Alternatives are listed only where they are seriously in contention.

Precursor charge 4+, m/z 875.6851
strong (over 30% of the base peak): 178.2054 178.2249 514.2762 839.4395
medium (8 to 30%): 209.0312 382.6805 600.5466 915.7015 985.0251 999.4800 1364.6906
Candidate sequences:
1. LSSIK(gg)SQTIYEIIDNSQGFYVC(cam)PVEPQNR - 60%
Peaks accounted for:
839.4395: y7
514.2762: y4
999.4800: y8
1364.6906: b11

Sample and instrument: The sample is from Homo sapiens. Experimental condition: strain: HEK293T; material: cells; genotype: mysterin wild type overexpression; extract: K-ε-GG ubiquitin remnant peptide enrichment. Cleavage enzyme: trypsin. Recorded with HCD fragmentation (instrument: Orbitrap Fusion Lumos).